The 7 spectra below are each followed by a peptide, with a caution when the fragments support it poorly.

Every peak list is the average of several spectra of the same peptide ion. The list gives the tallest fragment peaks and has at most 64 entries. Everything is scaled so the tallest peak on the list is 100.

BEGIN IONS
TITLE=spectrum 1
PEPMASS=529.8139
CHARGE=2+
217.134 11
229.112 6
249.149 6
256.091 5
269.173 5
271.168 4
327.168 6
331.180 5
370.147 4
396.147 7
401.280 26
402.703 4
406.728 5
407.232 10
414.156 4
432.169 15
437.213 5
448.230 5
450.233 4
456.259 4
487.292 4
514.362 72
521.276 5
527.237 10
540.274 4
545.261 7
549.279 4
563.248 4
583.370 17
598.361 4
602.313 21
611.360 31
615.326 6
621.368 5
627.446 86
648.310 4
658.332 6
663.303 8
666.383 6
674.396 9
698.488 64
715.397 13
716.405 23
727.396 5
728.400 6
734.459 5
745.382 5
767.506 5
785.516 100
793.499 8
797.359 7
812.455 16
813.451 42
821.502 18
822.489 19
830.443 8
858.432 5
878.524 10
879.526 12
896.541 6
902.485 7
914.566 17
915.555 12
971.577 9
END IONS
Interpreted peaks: 401.280 y3, 514.362 y4, 627.446 y5, 698.488 y6, 785.516 y7, 914.566 y8, 971.577 y9, 432.169 b5, 545.261 b6, 658.332 b7, 271.168 y2-NH3, 767.506 y7-H2O, 896.541 y8-H2O, 256.091 b3-H2O, 414.156 b5-H2O, 527.237 b6-H2O, 915.555 y8 iso1
Matches:
1) SGESALILIR | almost certain, 99%

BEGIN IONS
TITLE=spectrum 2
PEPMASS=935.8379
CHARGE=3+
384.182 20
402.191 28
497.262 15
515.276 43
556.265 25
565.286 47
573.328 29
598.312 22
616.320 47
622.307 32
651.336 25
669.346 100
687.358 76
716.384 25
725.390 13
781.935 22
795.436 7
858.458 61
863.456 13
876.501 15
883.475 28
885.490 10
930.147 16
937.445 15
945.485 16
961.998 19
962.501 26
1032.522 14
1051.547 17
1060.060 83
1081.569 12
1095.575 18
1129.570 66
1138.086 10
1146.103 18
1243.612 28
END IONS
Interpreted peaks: 573.328 y5, 858.458 y8, 945.485 y9, 1032.522 y10, 1129.570 y11, 565.286 y11++, 1243.612 y12, 622.307 y12++, 961.998 y19++, 1060.060 y21++, 1095.575 y22++, 1146.103 y23++, 402.191 b5, 515.276 b6, 616.320 b7, 687.358 b8, 883.475 b10, 1081.569 b12, 1051.547 y21-NH3++, 384.182 b5-H2O, 497.262 b6-H2O, 598.312 b7-H2O, 669.346 b8-H2O, 930.147 p-NH3+++, 962.501 y19++ iso1
Matches:
1) STAAAITAPVPTPASILNPSSPSTPLTSR | highly likely, 90%

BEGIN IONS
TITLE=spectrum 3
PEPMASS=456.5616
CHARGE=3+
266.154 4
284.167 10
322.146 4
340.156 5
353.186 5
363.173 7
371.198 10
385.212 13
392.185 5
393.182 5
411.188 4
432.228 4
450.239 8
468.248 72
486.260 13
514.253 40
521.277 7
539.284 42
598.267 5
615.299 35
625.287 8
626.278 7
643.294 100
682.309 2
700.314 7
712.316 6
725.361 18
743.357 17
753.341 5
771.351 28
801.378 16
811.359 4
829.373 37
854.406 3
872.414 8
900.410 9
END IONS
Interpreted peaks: 284.167 y2, 371.198 y3, 468.248 y4, 539.284 y5, 725.361 y6, 854.406 y7, 385.212 b3, 514.253 b4, 643.294 b5, 829.373 b6, 900.410 b7, 266.154 y2-H2O, 353.186 y3-H2O, 450.239 y4-H2O, 521.277 y5-H2O, 625.287 b5-H2O, 811.359 b6-H2O, 486.260 a4, 615.299 a5, 801.378 a6, 872.414 a7, 322.146 PSH internal, 393.182 APSH internal
Matches:
1) RVEEEWAPSHK | almost certain, 99%

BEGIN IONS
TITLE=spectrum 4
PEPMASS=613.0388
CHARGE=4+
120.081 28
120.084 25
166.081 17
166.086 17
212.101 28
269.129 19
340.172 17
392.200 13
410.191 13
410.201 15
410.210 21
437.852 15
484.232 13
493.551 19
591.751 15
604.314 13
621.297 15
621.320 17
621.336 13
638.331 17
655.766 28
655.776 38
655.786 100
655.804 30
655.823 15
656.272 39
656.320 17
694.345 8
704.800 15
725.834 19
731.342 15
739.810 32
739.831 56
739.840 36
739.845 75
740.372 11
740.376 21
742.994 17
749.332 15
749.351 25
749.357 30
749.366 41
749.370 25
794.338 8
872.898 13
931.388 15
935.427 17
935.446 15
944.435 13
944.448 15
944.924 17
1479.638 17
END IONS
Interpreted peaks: 166.086 y1, 604.314 y5, 731.342 y7-NH3, 120.081 imm F
Matches:
1) SWFGHHHHNQPAPPASGPNQVF | about even, 60%

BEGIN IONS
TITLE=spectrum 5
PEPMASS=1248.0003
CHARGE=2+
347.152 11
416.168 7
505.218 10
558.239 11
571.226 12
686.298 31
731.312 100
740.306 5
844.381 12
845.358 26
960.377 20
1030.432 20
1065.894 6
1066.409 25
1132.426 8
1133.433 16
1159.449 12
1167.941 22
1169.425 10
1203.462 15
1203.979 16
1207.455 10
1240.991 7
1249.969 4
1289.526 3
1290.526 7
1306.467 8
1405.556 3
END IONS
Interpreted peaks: 347.152 y4, 505.218 y6, 731.312 y8, 845.358 y9, 960.377 y10, 558.239 b6, 686.298 b7, 844.381 b9, 1030.432 b11, 1289.526 b13, 740.306 b8-NH3, 571.226 PESADA internal
Matches:
1) SEGGVQQASGEQMDMDNPESADAAA | highly likely, 90%

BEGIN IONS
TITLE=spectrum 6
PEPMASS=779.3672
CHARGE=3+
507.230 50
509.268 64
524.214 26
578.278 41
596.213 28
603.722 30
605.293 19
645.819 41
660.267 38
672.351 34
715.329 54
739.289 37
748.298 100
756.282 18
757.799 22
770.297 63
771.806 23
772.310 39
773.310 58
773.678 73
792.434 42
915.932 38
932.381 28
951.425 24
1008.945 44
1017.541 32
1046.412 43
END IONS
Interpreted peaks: 507.230 y5, 578.278 y6, 715.329 y7, 932.381 y9, 1046.412 y10, 603.722 y11++, 660.267 y12++, 773.310 y14++, 1017.541 b9, 509.268 b9++, 645.819 b11++, 773.678 p-NH3+++
Matches:
1) RPHSILSPEIC(+57.02)NGC(+57.02)HAADSSK | highly likely, 90%

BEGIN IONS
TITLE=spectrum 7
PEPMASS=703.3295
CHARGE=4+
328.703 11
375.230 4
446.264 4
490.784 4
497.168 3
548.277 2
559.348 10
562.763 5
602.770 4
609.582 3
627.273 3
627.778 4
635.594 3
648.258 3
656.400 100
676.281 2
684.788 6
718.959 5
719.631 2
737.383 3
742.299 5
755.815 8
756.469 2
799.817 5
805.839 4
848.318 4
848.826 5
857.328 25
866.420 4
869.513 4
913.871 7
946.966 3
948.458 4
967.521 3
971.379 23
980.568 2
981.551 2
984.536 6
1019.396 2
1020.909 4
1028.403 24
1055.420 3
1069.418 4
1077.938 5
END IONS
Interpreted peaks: 375.230 y3, 446.264 y4, 559.348 y5, 656.400 y6, 328.703 y6++, 869.513 y8, 984.536 y9, 737.383 b6, 866.420 b7, 562.763 b9++, 627.273 b10++, 684.788 b11++, 742.299 b12++, 799.817 b13++, 857.328 b14++, 913.871 b15++, 609.582 b15+++, 971.379 b16++, 1028.403 b17++, 1077.938 b18++, 718.959 b18+++, 967.521 y9-NH3, 676.281 b11-NH3++, 848.318 b14-H2O++, 848.826 b14-NH3++, 1019.396 b17-H2O++, 1069.418 b18-NH3++, 627.778 b10++ iso1
Matches:
1) RPPKEEEEEEDDDDLDNVPLALSR | almost certain, 99%

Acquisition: Sample source (organism): Zea mays. Ion dissociation was performed by CID.